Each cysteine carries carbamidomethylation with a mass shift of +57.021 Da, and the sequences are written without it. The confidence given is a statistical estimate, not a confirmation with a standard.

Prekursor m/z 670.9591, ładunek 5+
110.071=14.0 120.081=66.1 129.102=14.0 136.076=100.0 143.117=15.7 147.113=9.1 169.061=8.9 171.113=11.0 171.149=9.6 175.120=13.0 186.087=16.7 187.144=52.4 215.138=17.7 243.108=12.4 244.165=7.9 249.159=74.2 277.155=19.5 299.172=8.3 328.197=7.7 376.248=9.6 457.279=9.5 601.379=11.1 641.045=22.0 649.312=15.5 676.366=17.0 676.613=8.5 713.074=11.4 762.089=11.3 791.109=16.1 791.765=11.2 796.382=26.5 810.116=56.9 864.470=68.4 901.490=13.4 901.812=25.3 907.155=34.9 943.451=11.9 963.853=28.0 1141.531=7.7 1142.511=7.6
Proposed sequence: YLGQGLQYGSFTDLRHPTDLLSHPLPLRR - 0.90
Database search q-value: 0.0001 | From protein: Protein bassoon (Bsn, O88737) | Protein positions: 2037-2065 | Organism: Mus musculus
Peaks accounted for: 110.071: Imm-H | 120.081: Imm-F | 136.076: Imm-Y | 143.117: int(LG-CO) | 171.113: int(LG) | 175.120: y_1 | 186.087: int(GQ) | 243.108: int(GQG) | 249.159: a_2 | 277.155: b_2 | 299.172: int(LGQ) | 376.248: y_6++ | 601.379: y_10++ | 641.045: y_16+++ | 713.074: y_18+++ | 762.089: y_19+++ | 791.109: y_20+++ | 810.116: y_21+++ | 864.470: y_22+++ | 907.155: y_23+++ | 963.853: y_25+++

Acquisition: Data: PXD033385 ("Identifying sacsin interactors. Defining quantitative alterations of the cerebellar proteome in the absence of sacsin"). The study's record names Homo sapiens and Mus musculus. The protease used was trypsin. Fragmented using HCD.